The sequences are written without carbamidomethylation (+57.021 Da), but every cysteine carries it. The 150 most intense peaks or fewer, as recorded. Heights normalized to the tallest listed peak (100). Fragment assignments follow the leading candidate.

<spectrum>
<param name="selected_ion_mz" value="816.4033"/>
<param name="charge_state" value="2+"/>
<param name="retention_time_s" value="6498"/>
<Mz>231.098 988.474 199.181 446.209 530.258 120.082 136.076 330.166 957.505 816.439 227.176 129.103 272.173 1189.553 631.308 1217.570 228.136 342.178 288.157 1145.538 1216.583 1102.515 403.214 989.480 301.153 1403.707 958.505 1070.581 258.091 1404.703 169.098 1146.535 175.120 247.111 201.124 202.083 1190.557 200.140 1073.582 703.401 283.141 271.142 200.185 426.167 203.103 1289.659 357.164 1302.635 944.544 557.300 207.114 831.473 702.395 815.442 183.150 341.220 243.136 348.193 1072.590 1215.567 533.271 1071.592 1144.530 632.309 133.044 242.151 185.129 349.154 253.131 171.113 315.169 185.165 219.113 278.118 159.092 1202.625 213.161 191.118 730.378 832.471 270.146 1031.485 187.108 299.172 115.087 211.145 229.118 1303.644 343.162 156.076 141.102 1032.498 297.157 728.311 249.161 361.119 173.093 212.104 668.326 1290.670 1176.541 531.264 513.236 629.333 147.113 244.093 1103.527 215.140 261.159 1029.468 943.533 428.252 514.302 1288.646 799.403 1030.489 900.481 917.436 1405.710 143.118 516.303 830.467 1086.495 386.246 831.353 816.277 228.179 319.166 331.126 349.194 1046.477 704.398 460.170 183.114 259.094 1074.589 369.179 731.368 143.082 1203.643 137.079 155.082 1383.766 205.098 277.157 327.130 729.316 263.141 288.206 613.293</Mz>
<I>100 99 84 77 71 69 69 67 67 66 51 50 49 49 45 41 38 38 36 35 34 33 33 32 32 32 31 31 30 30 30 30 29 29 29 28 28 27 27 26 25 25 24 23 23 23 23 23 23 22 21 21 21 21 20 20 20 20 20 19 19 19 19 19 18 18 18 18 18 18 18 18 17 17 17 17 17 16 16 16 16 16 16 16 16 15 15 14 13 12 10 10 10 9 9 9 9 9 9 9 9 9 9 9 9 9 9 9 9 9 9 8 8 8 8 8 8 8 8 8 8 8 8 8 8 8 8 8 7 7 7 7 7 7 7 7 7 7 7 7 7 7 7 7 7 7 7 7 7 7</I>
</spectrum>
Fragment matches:
ion	m/z
y1	175.12
y2	272.17
y4	514.30
y5	629.33
y8	988.47
y9	1102.52
y10	1189.55
y11	1302.64
b2	231.10
b3	330.17
a2	203.10
internal LSN-H2O	297.16
internal LSN	315.17
imm. F	120.08
y8 13C	989.48
y9 13C	1103.53
y10 13C	1190.56
y11 13C	1303.64
Candidate: TEVLSNPFDDIEPR
Confidence: confident
Modifications: none
Chemical formula: C71H110N18O26
Calculated mass: 1630.7839 Da
Explained intensity: 21%
Bond coverage: 9 of 13
Organism: Nematostella vectensis
Neutral mass: 1630.792 Da
Likely co-fragmented peptide: VSNLANSIYSEFER (2+), giving b2 187.11, b3 301.15, y8 1030.49, y9 1144.53, y10 1215.57

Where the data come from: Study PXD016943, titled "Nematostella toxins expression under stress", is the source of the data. Species sampled: Nematostella vectensis. Conditions of this sample: material: whole polyps (3 females pooled); strain: North Carolina population; treatment: control (20 °C, normal conditions). Proteins were subjected to digestion with trypsin. Instrument and fragmentation method: Q Exactive, HCD.